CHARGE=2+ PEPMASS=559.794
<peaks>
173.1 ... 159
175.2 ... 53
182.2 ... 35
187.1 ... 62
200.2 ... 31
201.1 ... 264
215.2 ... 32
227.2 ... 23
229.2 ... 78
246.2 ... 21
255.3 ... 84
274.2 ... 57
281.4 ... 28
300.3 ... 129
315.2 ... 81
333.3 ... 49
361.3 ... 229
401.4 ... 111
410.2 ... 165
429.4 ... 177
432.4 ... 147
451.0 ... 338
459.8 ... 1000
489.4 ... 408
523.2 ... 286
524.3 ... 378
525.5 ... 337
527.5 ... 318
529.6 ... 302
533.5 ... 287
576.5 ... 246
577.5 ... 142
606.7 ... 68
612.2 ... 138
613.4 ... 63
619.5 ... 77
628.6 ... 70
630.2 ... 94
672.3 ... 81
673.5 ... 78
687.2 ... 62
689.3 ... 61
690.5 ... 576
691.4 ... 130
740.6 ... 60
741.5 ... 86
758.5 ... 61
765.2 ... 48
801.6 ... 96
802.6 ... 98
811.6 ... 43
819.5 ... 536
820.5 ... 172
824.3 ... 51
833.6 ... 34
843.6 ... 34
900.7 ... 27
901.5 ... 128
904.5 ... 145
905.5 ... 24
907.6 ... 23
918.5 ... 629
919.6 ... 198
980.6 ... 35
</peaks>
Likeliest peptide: SIVENSGASVR (confidence 0.99)
Molecular formula: C45H79N15O18
Share of listed intensity explained: 60%
Cleavages seen: 9 of 10
Order not fixed by the main ion series: S1-I2
Peak assignments:
  175.2 y1
  274.2 y2
  361.3 y3
  432.4 y4
  489.4 y5
  576.5 y6
  690.5 y7
  819.5 y8
  918.5 y9
  459.8 y9²⁺
  201.1 b2
  300.3 b3
  429.4 b4
  758.5 b8
  801.6 y8-H2O
  900.7 y9-H2O
  901.5 y9-NH3
  451.0 y9-H2O²⁺
  613.4 b6-NH3
  741.5 b8-NH3
  173.1 a2
  401.4 a4 or y8-H2O²⁺
  691.4 y7 iso1
  820.5 y8 iso1
  919.6 y9 iso1

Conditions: Sample source (organism): Arabidopsis thaliana. Protease for the digest: trypsin. Instrument | LTQ Orbitrap Velos. Fragments were measured at unit resolution, so match them within 0.5 m/z.